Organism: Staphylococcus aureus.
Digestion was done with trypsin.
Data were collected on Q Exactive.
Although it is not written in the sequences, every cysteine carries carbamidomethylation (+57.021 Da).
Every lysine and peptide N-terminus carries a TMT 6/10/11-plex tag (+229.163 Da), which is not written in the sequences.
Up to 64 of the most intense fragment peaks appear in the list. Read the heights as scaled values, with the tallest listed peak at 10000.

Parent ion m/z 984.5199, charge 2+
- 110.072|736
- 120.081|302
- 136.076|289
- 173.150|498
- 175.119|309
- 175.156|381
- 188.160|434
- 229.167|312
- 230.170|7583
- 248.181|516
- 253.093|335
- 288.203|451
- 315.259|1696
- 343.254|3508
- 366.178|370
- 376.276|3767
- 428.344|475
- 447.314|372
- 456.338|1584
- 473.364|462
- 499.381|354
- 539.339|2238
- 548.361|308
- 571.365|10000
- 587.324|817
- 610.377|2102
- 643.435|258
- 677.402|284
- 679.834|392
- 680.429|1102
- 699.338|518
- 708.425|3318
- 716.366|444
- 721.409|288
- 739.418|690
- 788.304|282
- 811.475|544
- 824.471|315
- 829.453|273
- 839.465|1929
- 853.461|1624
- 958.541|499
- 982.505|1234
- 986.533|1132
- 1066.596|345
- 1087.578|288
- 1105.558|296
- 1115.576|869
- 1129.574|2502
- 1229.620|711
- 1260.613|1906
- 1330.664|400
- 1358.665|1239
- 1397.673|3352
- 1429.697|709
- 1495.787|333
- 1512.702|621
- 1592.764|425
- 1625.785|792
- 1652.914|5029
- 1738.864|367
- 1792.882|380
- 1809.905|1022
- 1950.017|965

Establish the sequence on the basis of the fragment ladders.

Charge 2+ and m/z 984.5199 put the neutral mass of the precursor at 1967.025 Da.

y ladder, read from the C-terminal end, beginning with water plus a proton (19.018):
y1 376.276: +357.258 = K(+229.16)
y2 539.339: +163.063 = Y
y3 610.377: +71.038 = A
y4 739.418: +129.041 = E
y5 853.461: +114.043 = N
y6 982.505: +129.044 = E
y7 1129.574: +147.069 = F
y8 1260.613: +131.039 = M
y9 1397.673: +137.060 = H
y10 1512.702: +115.029 = D
y11 1625.785: +113.083 = L/I
Interval from the last y ion to the full peptide (MH+): 342.25 = L/I with the terminal +229.16

Start at 1.007 (a proton) and follow the b series from the N-terminus:
b1 343.254: +342.247 = L/I with the terminal +229.16
b2 456.338: +113.084 = L/I
b3 571.365: +115.027 = D
b4 708.425: +137.060 = H
b5 839.465: +131.040 = M
b6 986.533: +147.068 = F
b7 1115.576: +129.043 = E
b8 1229.620: +114.044 = N
b9 1358.665: +129.045 = E
b10 1429.697: +71.032 = A
b11 1592.764: +163.067 = Y
Subtract the last b ion from the whole peptide (MH+, less water): 357.26 = K(+229.16)

Record: peptide LLDHMFENEAYK, matched; mass 1967.023 Da, calculated. The masses do not tell L from I, so that choice is not read from the ladders.

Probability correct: 0.99
Fragment annotation:
b3 571.365
whole tag 230.170
y1 376.276
b1 343.254
y9 1397.673
b4 708.425
y7 1129.574
y2 539.339
y3 610.377
b5 839.465
y8 1260.613
a1 315.259
y5 853.461
b2 456.338
b9 1358.665
y6 982.505
b6 986.533
a4 680.429
b7 1115.576
y11 1625.785
imm H 110.072
b8 1229.620
b10 1429.697
y4 739.418
y10 1512.702
a5 811.475
y9++ 699.338
a6 958.541
a2 428.344
b11 1592.764
a9 1330.664
b9++ 679.834
internal LDH 366.178
internal DH 253.093
imm F 120.081
imm Y 136.076
a7 1087.578
y4-H2O 721.409